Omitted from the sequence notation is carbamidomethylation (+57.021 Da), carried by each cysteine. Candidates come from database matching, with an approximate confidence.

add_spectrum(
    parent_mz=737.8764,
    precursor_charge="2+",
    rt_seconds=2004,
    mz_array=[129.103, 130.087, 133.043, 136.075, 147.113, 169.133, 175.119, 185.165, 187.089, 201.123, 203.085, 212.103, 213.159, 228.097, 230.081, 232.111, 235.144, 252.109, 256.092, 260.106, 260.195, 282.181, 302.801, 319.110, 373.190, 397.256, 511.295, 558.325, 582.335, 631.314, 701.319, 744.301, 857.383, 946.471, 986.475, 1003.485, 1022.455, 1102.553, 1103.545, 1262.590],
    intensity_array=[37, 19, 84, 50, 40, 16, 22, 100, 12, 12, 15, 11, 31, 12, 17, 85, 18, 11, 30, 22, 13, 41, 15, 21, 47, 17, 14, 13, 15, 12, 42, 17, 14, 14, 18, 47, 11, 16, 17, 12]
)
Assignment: VICVGSNYANHIK
How sure: near certain
Alternatives: none
Mods: only the fixed ones
Formula: C64H103N19O19S
Theoretical neutral mass: 1473.7398 Da
Share of listed intensity explained: 65%
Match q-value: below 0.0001
Protein: Fumarylacetoacetate hydrolase (PMI1173, B4EVW0)
Residues: 19-31
Fragment annotation:
185.165,a2
232.111,internal-CV-CO
133.043,imm. C(cam)
136.075,imm. Y
373.190,b3
1003.485,y9
147.113,y1
129.103,y1-H2O
213.159,b2
260.106,internal-CV
130.087,y1-NH3
986.475,y9-NH3
397.256,y3
1102.553,y10
582.335,y5
511.295,y4
946.471,y8
260.195,y2
1262.590,y11
252.109,internal-NH

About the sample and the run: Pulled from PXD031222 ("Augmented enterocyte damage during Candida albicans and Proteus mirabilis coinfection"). Organisms in this study: Candida albicans and Proteus mirabilis HI4320. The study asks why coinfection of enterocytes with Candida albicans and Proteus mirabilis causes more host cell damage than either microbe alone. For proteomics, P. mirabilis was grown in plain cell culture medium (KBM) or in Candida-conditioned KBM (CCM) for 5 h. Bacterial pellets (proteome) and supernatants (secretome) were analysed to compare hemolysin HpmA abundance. Sample conditions: strain: HI4320; medium: KBM cell culture medium; treatment: none (unconditioned medium); time: 5 h. The peptides come from proteins digested with trypsin. Instrument of acquisition: Q Exactive HF.